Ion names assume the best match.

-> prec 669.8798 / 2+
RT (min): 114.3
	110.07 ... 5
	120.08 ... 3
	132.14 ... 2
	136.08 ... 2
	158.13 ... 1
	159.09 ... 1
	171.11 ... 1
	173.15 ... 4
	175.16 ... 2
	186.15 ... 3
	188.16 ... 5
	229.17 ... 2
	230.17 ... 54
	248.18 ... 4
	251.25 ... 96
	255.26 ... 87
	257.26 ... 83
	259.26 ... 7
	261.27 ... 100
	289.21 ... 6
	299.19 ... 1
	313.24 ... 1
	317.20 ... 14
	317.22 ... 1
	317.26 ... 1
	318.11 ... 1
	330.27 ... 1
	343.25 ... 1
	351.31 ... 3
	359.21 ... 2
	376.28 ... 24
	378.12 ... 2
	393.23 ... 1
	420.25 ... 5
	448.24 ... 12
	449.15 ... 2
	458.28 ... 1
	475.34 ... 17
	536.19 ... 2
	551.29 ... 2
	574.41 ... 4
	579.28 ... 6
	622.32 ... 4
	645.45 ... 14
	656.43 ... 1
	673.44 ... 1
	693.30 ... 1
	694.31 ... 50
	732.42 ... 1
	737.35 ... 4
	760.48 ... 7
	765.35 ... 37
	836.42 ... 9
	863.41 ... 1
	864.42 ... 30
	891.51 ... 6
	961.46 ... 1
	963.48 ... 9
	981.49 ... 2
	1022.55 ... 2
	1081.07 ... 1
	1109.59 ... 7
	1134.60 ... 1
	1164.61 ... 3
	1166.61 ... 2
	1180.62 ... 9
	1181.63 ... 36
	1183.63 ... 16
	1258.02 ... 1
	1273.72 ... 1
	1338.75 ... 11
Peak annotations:
230.17  intact tag
289.21  a1
317.20  b1
318.11  internal-MDA
376.28  y1
378.12  internal-MMD
420.25  a2
448.24  b2
449.15  internal-MMDA
475.34  y2
551.29  a3
574.41  y3
579.28  b3
645.45  y4
694.31  b4
737.35  a5
760.48  y5
765.35  b5
836.42  a6
864.42  b6
891.51  y6
963.48  b7
1022.55  y7
1338.75  prec
Assignment: (+229.16)-SMMDAVVK(+229.16) (firm, 99%)
Mods: a TMT 6/10/11-plex tag on the N-terminus and a TMT 6/10/11-plex tag on K8
Calculated mass: 1337.7453 Da
Error: -0.2 ppm
Backbone bonds with an ion: 7 of 7
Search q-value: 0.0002
Protein match: Phosphoglycerate kinase (MGAL_10B030257, A0A8B6G107)
Location: 318-325
Species: Mytilus galloprovincialis
Observed mass: 1337.745 Da

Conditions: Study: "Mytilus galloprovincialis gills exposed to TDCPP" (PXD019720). The sample derives from Mytilus galloprovincialis. Recorded for this sample: run type: fraction series; material: gills; mixed conditions: control, solvent control (acetone) and TDCPP 10 µg/L at 7 and 28 days; extract: high pH reversed-phase peptide fraction; fraction: fraction 6. For digestion, trypsin was used. These spectra were measured on LTQ Orbitrap Elite.